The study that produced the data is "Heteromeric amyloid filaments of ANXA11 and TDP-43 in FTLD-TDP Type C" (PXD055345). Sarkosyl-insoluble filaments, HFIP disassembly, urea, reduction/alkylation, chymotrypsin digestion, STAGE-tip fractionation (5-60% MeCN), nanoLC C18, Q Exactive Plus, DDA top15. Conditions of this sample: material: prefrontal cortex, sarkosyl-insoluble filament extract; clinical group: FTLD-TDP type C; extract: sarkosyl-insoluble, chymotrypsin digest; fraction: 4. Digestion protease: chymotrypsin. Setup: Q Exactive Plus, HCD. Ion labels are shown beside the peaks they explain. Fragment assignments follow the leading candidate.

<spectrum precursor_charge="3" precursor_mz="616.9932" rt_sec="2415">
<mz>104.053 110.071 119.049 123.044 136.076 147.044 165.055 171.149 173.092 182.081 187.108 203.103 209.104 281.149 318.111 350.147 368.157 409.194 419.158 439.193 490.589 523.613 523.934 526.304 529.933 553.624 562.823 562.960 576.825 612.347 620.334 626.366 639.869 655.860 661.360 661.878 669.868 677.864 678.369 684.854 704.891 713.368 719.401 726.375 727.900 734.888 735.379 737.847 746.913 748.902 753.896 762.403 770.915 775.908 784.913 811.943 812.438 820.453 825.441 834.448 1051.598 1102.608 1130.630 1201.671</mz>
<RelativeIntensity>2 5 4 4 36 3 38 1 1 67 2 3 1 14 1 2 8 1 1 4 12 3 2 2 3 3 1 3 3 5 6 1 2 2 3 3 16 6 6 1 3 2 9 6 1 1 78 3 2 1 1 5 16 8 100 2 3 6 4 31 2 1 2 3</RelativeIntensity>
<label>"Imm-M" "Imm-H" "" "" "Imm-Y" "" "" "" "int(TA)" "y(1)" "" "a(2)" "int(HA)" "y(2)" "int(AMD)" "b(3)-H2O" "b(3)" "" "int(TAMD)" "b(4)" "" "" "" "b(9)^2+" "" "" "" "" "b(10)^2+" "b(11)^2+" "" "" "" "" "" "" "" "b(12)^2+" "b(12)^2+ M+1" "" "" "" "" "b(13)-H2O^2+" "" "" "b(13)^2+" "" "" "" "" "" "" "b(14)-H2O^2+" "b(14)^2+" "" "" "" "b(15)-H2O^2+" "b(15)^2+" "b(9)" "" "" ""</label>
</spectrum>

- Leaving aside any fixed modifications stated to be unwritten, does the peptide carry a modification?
  Nope.

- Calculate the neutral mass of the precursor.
  1847.958 Da = 3 × (m/z − 1.00728).

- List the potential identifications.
  TEHAKRKTVTAMDVVY
P(correct): 0.99